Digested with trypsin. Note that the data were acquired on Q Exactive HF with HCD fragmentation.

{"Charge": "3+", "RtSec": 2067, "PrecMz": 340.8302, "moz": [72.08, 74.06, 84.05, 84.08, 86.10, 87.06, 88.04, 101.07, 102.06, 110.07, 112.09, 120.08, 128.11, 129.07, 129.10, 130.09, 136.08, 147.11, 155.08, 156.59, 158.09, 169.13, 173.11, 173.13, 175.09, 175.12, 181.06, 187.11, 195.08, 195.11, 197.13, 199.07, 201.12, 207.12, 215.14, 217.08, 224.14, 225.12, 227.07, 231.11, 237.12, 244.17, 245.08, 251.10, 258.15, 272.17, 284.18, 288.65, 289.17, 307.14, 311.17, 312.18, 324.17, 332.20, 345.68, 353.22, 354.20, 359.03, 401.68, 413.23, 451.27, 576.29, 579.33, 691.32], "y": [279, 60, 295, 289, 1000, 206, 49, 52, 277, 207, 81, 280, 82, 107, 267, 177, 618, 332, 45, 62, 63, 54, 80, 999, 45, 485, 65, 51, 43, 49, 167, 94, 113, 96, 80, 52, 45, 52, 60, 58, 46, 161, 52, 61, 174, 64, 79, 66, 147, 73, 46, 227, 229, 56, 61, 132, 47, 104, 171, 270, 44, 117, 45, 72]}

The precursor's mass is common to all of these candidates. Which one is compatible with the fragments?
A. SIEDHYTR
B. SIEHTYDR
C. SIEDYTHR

C, sequence SIEDYTHR. b and y ions with a match: 5 for A, 3 for B and 9 for C.

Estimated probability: 0.99
Annotation:
Imm-T: 74.06
Imm-E-H2O: 84.05
Imm-L/I: 86.10
Imm-D: 88.04
Imm-E: 102.06
Imm-H: 110.07
Imm-R-NH3: 112.09
Imm-Y: 136.08
y2(2+): 156.59
y1-NH3: 158.09
a2: 173.13
y1: 175.12
b2: 201.12
y3(2+): 207.12
int(ED-CO): 217.08
int(ED-H2O): 227.07
int(ED): 245.08
y4(2+): 288.65
y2: 312.18
y6-H2O(2+): 401.68
y3: 413.23
y4: 576.29
y5: 691.32